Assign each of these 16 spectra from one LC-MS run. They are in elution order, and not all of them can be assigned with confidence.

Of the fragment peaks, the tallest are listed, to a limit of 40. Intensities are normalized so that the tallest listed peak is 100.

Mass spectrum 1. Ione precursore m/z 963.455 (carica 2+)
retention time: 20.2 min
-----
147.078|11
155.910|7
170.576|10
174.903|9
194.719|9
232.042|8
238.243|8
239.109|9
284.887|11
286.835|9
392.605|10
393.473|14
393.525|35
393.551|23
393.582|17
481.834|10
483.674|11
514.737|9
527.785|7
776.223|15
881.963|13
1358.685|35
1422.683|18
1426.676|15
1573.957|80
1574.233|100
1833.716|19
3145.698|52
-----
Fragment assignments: none
Likeliest peptide: no peptide assigned

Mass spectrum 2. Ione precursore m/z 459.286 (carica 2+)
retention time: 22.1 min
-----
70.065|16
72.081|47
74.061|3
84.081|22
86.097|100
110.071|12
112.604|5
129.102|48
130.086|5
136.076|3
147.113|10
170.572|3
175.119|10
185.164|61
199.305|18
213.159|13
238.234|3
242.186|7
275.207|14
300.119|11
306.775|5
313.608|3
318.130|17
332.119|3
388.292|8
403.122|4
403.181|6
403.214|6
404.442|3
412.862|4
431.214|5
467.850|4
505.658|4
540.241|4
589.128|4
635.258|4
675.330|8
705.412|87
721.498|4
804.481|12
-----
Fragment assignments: 72.081 Imm-V, 74.061 Imm-T, 84.081 Imm-K-NH3, 86.097 Imm-L/I, 129.102 y1-H2O, 130.086 y1-NH3, 147.113 y1, 185.164 a2, 213.159 b2, 242.186 internal LK, 275.207 y2, 300.119 internal STE-H2O, 318.130 internal STE, 388.292 y3, 431.214 internal STEL, 705.412 y6, 804.481 y7
Likeliest peptide: LVSTELKK
Match confidence: 85%
Not ruled out: something else - 15%
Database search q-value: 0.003 | Protein's organism: Schistosoma mansoni

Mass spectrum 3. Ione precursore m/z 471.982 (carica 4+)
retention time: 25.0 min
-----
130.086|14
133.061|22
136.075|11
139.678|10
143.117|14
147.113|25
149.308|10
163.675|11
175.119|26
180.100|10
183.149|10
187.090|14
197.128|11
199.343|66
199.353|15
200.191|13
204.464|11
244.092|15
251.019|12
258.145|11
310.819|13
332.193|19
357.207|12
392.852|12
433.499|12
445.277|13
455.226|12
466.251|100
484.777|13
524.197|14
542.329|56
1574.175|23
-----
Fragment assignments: 130.086 y1-NH3, 147.113 y1, 244.092 b2, 258.145 y2-NH3, 332.193 y3, 445.277 y4, 542.329 y5
Likeliest peptide: DQIM(ox)HTEQDKTPLGQK
Match confidence: 90%
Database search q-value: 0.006 | Protein's organism: Schistosoma mansoni

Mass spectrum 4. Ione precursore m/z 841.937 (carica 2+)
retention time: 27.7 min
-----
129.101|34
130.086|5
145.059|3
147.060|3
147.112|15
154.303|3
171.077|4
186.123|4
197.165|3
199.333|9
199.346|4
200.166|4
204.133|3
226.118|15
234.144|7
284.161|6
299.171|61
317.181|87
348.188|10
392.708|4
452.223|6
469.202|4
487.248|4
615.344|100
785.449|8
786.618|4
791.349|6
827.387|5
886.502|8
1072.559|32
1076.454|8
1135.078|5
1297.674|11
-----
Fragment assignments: none
Likeliest peptide: unassigned

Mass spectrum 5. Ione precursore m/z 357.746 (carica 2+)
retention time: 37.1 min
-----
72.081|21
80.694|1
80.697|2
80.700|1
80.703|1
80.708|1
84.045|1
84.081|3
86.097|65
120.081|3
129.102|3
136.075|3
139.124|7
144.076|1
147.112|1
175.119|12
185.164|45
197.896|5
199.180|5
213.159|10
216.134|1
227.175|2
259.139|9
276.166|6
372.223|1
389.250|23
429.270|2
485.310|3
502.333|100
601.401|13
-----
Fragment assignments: none
Likeliest peptide: unassigned

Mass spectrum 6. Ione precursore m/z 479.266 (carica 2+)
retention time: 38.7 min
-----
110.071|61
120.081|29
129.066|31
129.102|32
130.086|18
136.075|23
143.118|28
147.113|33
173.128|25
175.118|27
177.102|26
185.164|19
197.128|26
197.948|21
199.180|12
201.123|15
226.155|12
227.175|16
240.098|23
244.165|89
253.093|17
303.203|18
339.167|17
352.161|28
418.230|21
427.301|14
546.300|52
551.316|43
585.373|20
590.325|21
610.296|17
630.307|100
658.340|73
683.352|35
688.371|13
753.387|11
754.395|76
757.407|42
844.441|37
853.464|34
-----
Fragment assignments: 129.102 y1-H2O, 130.086 y1-NH3, 147.113 y1, 173.128 a2, 201.123 b2, 226.155 y2-H2O, 244.165 y2, 658.340 y6, 757.407 y7, 844.441 y8
Likeliest peptide: LSVGLEDPK
Match confidence: 90%
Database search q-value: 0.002
Probable co-eluting peptide: EQVLIVAHGNSLR, 3+, precursor 479.27. Ions: 175.118 y1, 546.300 y5, 683.352 y6, 754.395 y7, 853.464 y8

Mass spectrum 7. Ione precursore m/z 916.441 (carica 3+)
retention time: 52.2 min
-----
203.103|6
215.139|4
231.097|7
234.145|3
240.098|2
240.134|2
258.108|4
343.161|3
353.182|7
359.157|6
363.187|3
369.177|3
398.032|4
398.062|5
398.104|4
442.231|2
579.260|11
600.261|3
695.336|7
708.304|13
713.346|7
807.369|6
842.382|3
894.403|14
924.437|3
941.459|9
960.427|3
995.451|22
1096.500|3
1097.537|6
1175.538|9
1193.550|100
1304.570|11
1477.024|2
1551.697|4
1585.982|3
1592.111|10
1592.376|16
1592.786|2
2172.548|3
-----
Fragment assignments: none
Likeliest peptide: unidentified

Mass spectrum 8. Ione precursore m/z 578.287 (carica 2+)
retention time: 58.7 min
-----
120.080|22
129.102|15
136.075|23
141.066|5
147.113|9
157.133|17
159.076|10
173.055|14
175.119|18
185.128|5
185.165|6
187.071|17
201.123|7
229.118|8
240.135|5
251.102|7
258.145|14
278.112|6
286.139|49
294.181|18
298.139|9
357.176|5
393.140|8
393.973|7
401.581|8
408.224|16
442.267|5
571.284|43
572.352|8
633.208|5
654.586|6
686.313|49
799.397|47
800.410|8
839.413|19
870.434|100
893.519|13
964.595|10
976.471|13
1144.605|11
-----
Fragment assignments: none
Likeliest peptide: unknown

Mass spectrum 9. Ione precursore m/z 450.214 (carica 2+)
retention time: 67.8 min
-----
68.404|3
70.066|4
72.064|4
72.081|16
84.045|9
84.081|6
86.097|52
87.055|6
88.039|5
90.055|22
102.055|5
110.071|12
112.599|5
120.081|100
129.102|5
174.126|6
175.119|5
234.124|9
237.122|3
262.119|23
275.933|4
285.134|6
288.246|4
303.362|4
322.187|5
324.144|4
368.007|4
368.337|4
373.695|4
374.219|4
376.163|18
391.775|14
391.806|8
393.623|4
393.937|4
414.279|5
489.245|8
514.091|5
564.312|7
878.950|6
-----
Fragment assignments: 86.097 Imm-L/I, 87.055 a1, 90.055 y1, 120.081 Imm-F, 234.124 a2, 237.122 y2, 262.119 b2, 376.163 b3, 489.245 b4
Likeliest peptide: NFNLSSFA
Match confidence: 65%
Not ruled out: something else - 35%

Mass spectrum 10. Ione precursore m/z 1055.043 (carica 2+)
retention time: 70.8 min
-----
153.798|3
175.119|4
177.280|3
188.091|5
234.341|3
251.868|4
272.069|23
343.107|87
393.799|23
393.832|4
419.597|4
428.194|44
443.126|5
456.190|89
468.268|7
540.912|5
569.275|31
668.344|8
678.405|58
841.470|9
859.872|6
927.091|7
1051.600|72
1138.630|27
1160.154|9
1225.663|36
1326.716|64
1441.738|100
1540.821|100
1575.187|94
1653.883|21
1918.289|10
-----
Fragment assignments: none
Likeliest peptide: not identified

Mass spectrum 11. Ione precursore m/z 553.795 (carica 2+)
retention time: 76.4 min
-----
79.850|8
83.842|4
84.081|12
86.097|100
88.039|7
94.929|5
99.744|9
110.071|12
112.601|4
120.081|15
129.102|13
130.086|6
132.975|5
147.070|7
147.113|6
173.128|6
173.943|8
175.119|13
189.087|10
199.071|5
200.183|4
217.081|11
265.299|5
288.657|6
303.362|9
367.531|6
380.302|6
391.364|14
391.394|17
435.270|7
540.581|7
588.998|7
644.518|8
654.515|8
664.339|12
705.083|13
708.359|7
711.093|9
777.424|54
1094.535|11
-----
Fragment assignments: 86.097 Imm-L/I, 88.039 a1, 120.081 Imm-F, 175.119 y1, 189.087 a2, 199.071 b2-H2O, 217.081 b2, 435.270 y3, 664.339 y5, 777.424 y6
Likeliest peptide: DTILNDLFR
Match confidence: 85%
Not ruled out: something else - 15%
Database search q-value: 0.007

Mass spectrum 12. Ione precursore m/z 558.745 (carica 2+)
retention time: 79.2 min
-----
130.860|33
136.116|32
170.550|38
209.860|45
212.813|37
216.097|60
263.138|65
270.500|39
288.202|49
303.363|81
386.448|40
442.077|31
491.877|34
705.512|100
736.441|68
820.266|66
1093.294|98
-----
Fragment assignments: none
Likeliest peptide: unassigned

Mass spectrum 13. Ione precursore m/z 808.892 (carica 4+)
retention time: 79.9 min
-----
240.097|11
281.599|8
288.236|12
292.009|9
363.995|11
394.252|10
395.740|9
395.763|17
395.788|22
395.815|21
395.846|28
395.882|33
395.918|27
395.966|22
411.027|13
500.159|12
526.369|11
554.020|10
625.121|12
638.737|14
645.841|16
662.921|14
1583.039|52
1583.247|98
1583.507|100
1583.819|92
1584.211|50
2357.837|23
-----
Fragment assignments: none
Likeliest peptide: unidentified

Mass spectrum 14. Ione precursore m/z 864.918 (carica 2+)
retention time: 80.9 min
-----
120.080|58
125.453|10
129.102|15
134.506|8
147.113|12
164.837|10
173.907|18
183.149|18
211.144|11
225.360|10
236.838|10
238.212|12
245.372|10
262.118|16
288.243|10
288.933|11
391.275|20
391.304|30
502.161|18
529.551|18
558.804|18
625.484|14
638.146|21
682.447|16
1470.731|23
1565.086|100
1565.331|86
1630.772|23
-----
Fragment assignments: none
Likeliest peptide: no confident match

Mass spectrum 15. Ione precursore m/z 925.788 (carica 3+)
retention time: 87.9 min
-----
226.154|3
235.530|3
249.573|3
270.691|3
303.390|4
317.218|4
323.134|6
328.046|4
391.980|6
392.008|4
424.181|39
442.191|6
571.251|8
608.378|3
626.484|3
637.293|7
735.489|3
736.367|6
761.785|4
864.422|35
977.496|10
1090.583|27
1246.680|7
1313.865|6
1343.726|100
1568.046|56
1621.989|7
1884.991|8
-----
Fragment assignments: none
Likeliest peptide: no peptide assigned

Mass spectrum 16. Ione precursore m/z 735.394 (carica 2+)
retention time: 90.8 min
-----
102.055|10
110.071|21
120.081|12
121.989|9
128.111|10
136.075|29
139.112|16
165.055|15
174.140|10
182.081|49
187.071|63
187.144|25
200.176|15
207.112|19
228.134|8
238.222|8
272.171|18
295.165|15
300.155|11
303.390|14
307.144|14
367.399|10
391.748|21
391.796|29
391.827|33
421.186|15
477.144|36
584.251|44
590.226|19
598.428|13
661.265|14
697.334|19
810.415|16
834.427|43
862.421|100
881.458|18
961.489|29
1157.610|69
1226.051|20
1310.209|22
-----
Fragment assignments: none
Likeliest peptide: unidentified

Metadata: Taxon: Schistosoma mansoni. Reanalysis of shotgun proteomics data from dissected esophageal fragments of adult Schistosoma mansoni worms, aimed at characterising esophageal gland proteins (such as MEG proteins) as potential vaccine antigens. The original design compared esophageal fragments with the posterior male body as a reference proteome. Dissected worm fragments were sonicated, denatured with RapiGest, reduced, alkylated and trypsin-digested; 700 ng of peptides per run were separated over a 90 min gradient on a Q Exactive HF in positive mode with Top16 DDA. The sample: material: esophageal fragment of adult worm; time: adult, 45 days after mouse infection. Digest: trypsin. The experiment used Q Exactive HF as its mass spectrometer.